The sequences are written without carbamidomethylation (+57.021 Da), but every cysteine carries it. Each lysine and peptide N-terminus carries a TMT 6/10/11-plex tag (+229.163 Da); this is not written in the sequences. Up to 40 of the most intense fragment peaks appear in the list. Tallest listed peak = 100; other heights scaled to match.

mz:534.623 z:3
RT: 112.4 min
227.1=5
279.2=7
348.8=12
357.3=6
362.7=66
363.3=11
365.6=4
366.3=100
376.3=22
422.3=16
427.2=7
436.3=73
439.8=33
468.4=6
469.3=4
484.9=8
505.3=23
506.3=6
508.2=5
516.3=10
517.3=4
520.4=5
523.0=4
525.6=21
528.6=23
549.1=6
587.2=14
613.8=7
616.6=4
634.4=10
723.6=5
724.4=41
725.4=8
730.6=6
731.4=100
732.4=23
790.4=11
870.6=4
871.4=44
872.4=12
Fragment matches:
m/z 366.3: y4++
m/z 731.4: y4
m/z 436.3: b5++
m/z 362.7: b4++
m/z 871.4: b5
m/z 724.4: b4
m/z 439.8: y5++
m/z 528.6: precursor-H2O+++
m/z 732.4: y4 isotope
m/z 505.3: y2
m/z 376.3: y1
m/z 587.2: b3
m/z 872.4: b5 isotope
m/z 634.4: y3
m/z 725.4: b4 isotope
m/z 484.9: b6++
m/z 427.2: b5-H2O++
m/z 506.3: y2 isotope
m/z 357.3: y4-H2O++
m/z 508.2: y6++
Peptide candidates:
1) ELDHFPEEK: secure, 99%
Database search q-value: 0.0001
Precursor neutral mass: 1600.847 Da

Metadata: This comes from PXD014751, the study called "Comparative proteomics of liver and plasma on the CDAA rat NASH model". The sample was prepared from Rattus norvegicus. Sample details: strain: Han Wistar (RjHan:WI); time: 12 weeks on diet; diet: CDAA and CSAA animals mixed in one TMT plex. Proteins were subjected to digestion with trypsin. MS/MS on Orbitrap Fusion Lumos, fragmentation by CID. The fragment scans are low resolution (about ±0.5 m/z).